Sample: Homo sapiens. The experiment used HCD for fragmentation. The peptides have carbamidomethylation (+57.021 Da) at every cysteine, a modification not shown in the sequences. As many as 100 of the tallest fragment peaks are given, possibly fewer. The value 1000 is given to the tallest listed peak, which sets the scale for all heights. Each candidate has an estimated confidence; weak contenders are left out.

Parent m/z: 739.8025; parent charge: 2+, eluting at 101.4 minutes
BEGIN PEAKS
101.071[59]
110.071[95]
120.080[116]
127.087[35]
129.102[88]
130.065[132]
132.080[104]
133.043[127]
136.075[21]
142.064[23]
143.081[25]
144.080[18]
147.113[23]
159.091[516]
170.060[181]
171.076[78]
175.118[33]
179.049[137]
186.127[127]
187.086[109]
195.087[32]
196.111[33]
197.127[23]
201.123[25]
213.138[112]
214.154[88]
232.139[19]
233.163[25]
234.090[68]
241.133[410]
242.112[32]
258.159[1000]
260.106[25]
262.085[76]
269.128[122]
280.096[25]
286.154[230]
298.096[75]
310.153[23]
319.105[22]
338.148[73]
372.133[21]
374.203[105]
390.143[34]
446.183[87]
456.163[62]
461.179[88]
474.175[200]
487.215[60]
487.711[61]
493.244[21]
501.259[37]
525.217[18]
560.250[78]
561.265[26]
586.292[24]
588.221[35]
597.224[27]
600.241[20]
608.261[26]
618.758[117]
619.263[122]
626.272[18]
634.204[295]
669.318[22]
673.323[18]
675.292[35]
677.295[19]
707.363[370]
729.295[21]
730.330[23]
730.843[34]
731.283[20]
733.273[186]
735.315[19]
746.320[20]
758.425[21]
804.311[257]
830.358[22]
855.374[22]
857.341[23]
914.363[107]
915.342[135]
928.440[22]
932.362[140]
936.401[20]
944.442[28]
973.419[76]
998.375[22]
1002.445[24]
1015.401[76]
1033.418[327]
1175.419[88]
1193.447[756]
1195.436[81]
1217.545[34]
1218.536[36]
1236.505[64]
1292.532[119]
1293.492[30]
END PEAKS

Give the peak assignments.
imm Q (101.071) | imm H (110.071) | imm C(cam) (133.043) | imm W (159.091) | y1+ (179.049) | int(HG) (195.087) | a2+ (258.159) | int(VC) (260.106) | y2-H2O+ (262.085) | y2+ (280.096) | b2+ (286.154) | int(CH) (298.096) | y3-H2O+ (319.105) | int(CTQ-H2O) (372.133) | int(CTQ) (390.143) | b3+ (446.183) | y4-H2O+ (456.163) | int(CTQA) (461.179) | y4+ (474.175) | y10-H2O++ (588.221) | y10++ (597.224) | y5+ (634.204) | b5+ (675.292) | b6-NH3+ (729.295) | parent-NH3++ (731.283) | y6+ (733.273) | b6+ (746.320) | y7+ (804.311) | y8-H2O+ (914.363) | y8-NH3+ (915.342) | y8+ (932.362) | y9-H2O+ (1015.401) | y9+ (1033.418) | y10+ (1193.447) | y11+ (1292.532)

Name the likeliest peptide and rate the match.
WVCTQAVCHGTC [confident, 99%]